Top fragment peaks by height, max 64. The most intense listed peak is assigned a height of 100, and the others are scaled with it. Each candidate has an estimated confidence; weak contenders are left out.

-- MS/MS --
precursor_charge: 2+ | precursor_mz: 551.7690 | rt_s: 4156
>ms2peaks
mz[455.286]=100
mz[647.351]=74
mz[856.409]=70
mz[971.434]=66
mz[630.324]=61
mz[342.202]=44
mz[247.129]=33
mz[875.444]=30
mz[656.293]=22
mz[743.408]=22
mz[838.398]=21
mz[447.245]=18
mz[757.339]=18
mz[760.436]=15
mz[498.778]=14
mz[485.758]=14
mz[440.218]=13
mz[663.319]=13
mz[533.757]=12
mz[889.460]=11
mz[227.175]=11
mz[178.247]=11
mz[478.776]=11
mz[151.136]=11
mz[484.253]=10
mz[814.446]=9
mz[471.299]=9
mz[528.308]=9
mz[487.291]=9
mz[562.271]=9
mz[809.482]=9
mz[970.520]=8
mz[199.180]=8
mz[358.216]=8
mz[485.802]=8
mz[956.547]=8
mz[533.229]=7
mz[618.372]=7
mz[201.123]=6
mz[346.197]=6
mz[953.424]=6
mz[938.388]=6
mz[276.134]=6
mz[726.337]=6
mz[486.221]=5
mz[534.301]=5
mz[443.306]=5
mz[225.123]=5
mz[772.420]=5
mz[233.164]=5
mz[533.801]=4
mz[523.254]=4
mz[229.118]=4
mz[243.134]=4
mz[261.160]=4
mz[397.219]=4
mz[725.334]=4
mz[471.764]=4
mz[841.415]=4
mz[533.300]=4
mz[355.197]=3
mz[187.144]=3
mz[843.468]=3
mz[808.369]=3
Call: YLYTDTVDL (99%)
Formula: C51H75N9O18
Monoisotopic mass: 1101.5230 Da
Error: +0.4 ppm
Matched intensity: 32%
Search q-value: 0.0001
Protein match: RCC1 and BTB domain-containing protein 1 (RCBTB1, Q8NDN9)
Protein positions: 427-435
Precursor neutral mass: 1101.523 Da
Stretches of unproven order: Y1-Y3
Peaks accounted for: y2-H2O (229.12), y2 (247.13), y3 (346.20), b3 (440.22), y4 (447.25), b4-H2O (523.25), y5 (562.27), b5 (656.29), y6 (663.32), b6 (757.34), y7-H2O (808.37), b7-H2O (838.40), b7 (856.41), b8-H2O (953.42), b8 (971.43)
Likely interfering peptide: LLMIFSHQL (2+), giving b2 (227.18), b3 (358.22), y3 (397.22), b4 (471.30), y4 (484.25), b5 (618.37), y7 (875.44), b8 (970.52)

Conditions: Sample from Homo sapiens. Keep in mind that nobody digested this sample with a protease before measuring it. Peptide fragmentation: CID.